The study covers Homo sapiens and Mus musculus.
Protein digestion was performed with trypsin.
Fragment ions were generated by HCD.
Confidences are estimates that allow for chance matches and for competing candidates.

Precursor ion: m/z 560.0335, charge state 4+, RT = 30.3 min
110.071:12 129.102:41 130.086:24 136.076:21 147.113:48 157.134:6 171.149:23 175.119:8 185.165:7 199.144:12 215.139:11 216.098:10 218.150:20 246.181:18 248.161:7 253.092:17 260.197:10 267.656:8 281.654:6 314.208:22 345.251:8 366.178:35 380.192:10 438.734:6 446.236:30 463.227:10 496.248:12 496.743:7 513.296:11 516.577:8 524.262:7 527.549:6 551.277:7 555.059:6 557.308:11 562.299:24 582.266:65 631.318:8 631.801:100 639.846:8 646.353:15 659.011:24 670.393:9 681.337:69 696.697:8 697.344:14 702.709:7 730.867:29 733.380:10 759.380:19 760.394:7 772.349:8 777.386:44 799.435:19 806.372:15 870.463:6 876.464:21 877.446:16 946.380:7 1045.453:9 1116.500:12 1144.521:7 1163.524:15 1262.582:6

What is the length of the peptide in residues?
21 residues long.

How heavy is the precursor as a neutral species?
2236.105 Da, calculated as (m/z − 1.00728) × 4.

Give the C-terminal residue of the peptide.
Lysine, written K.

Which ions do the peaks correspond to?
y1 at 147.113, y2 at 218.150, y9(2+) at 496.248, y11 at 1163.524, y11(2+) at 582.266, y12 at 1262.582, y12(2+) at 631.801, y13(2+) at 681.337, y14(2+) at 730.867, b2 at 253.092, b3 at 366.178, b4 at 463.227, b5 at 562.299, b5(2+) at 281.654, b7 at 777.386, b8 at 876.464, b8(2+) at 438.734, y1-H2O at 129.102, y1-NH3 at 130.086, b6-H2O at 631.318, b7-H2O at 759.380, b7-H2O(2+) at 380.192, b11-H2O(2+) at 557.308, VV-CO internal at 171.149, VV internal at 199.144, SQ internal at 216.098, Imm-H at 110.071

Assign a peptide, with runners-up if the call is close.
- DHLPVSQVVVGDTDRQGSEAK - 99%

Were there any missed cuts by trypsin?
The chain stayed uncut after R15, which makes 1.

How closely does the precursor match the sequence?
The error is -1.6 ppm, given a calculated m/z of 560.0344.

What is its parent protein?
Contactin-associated protein-like 2 (CNTNAP2, Q9UHC6, Homo sapiens), residues 763 to 783 (other genes whose proteins hold it: 1).

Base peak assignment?
The m/z 631.801 peak is y12(2+), meaning the last 12 residues (VGDTDRQGSEAK), charge 2+.